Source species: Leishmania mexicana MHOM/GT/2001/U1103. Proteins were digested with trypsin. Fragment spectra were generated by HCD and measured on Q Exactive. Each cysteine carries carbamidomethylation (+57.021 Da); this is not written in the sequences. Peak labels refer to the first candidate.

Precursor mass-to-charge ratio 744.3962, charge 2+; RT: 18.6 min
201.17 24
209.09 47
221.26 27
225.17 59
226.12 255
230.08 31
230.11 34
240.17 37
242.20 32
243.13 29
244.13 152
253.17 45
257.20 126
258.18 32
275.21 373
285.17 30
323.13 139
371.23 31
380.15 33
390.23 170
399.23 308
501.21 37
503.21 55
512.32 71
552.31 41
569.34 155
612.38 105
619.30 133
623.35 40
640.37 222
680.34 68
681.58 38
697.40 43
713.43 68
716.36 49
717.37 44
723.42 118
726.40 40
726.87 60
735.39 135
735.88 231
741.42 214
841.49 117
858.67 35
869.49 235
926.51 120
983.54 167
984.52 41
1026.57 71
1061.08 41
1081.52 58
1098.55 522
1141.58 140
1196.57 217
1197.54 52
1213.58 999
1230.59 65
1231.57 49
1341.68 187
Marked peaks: {"int. GGD": 230.08, "int. TQ": 230.11, "a2": 242.20, "int. IE": 243.13, "int. DK": 244.13, "b2-NH3": 253.17, "y2-H2O": 257.20, "y2-NH3": 258.18, "y2": 275.21, "y3": 390.23, "b3": 399.23, "b4": 512.32, "b5-NH3": 552.31, "b5": 569.34, "a6": 612.38, "y6": 619.30, "b6-NH3": 623.35, "b6": 640.37, "a7": 713.43, "b7-H2O": 723.42, "prec-H2O^2": 735.39, "prec-NH3^2": 735.88, "b7": 741.42, "a8": 841.49, "b8": 869.49, "b9": 926.51, "b10": 983.54, "b11-NH3": 1081.52, "b11": 1098.55, "b12": 1213.58, "b13": 1341.68}
Assignment: RIELGATQGGDDKK
How sure: very strong
Molecular formula: C61H106N20O23; Monoisotopic mass: 1486.7740 Da; Share of listed intensity explained: 74%; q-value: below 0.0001; Protein match: rRNA 2'-O-methyltransferase fibrillarin (LMXM_36_3070, E9AT85); Protein positions: 32-45; Species: Leishmania mexicana; Neutral mass: 1486.778 Da; Order taken from the database: R1-E3